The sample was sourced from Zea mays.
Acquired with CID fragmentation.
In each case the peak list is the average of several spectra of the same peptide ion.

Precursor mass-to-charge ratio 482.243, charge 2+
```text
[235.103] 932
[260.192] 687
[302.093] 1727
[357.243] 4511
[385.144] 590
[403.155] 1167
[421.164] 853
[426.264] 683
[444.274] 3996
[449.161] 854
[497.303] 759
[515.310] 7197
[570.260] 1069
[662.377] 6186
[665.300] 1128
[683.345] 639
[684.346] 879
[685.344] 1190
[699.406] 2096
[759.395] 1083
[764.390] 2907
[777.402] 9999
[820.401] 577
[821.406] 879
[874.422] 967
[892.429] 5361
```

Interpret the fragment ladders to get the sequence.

For precursor m/z 482.243 and charge 2+: neutral mass 962.471 Da.

Here is the y series, read from the C-terminus and starting from water plus a proton (19.018):
y2 260.192: +241.174 = perhaps K + L/I (order unknown)
y3 357.243: +97.051 = P
y4 444.274: +87.031 = S
y5 515.310: +71.036 = A
y6 662.377: +147.067 = F
y7 777.402: +115.025 = D
y8 892.429: +115.027 = D
Delta mass, final y ion to intact peptide (MH+): 71.05 = A

From the N-terminus, the b series, with one proton (1.007) as its origin:
b? 302.093: +301.086 = residues left unassigned
b? 449.161: +147.068 = F

Combined: ADDFASP{241.174}. These steps give only the mass of each gap.

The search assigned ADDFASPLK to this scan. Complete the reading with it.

Gap 241.174 -> LK (241.179)
Total: 962.471 Da calculated, 962.471 Da from the precursor.

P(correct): 0.99
Interpreted peaks: y7 = 777.402; y5 = 515.310; y6 = 662.377; y8 = 892.429; y3 = 357.243; y4 = 444.274; b3 = 302.093; y7-18 = 759.395; y8-18 = 874.422; b4 = 449.161; a4 = 421.164; y5-18 = 497.303; y2 = 260.192; y4-18 = 426.264